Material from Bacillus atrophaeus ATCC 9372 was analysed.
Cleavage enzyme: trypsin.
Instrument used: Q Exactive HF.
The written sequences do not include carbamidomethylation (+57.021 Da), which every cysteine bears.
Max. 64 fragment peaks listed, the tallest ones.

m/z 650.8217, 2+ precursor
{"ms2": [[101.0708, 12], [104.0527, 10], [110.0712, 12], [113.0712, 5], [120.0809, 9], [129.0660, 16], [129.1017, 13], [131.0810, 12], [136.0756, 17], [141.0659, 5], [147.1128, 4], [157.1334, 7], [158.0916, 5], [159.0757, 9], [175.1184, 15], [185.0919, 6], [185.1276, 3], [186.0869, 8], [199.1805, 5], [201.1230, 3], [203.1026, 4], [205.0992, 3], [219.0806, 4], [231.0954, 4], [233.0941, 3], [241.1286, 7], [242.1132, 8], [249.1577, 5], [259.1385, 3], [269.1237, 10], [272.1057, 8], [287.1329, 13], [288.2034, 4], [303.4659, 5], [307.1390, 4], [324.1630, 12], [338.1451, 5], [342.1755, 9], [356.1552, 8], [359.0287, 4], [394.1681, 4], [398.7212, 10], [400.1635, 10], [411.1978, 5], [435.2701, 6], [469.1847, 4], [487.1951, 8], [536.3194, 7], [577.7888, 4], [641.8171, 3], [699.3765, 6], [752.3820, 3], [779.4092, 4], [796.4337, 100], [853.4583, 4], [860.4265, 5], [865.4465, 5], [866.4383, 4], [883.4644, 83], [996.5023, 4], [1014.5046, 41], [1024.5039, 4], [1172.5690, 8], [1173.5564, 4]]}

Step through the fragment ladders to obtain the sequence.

The precursor sits at m/z 650.8217 with charge 2+, so the neutral mass is 1299.629 Da.

We read the y series from the C-terminus, starting from water plus a proton (19.018):
y1 175.1184: +156.1006 = R
y2 288.2034: +113.0850 = L/I
y3 435.2701: +147.0667 = F
y4 536.3194: +101.0493 = T
y5 699.3765: +163.0571 = Y
y6 796.4337: +97.0572 = P
y7 883.4644: +87.0307 = S
y8 1014.5046: +131.0402 = M
y10 1172.5690: +158.0644 = possibly A + S, or G + T
What remains between the final y ion and the whole peptide (MH+)? 128.07 = possibly Q, or A + G

Reading the b ions from the N-terminus, with a proton (1.007) as the start:
b ion 129.0660: +128.0587 = possibly Q, or A + G
b ion 186.0869: +57.0209 = G
b ion 287.1329: +101.0460 = T

Putting the steps together: {128.0587}GTMSPYTFLR. This is not a full sequence. L = Leu or Ile.

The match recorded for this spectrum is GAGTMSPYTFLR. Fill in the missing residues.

- GA: calculated 128.059, observed 128.0587
Total: 1299.628 Da calculated, 1299.629 Da from the precursor.

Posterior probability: 0.99
Ion assignments: a2 = 101.07, M immonium = 104.05, F immonium = 120.08, b2 = 129.07, internal GT-CO = 131.08, Y immonium = 136.08, internal GT-H2O = 141.07, a3 = 158.09, internal GT = 159.08, y1 = 175.12, internal SP = 185.09, b3 = 186.09, internal TM-CO = 205.10, internal MS = 219.08, internal TM = 233.09, a4 = 259.14, b4-H2O = 269.12, b4 = 287.13, y2 = 288.20, y6 2+ = 398.72, b5-H2O = 400.16, y3 = 435.27, b6-H2O = 487.20, y4 = 536.32, y10-H2O 2+ = 577.79, prec-H2O 2+ = 641.82, y5 = 699.38, y6-NH3 = 779.41, y6 = 796.43, y7-H2O = 865.45, y7-NH3 = 866.44, y7 = 883.46, y8-H2O = 996.50, y8 = 1014.50, y10 = 1172.57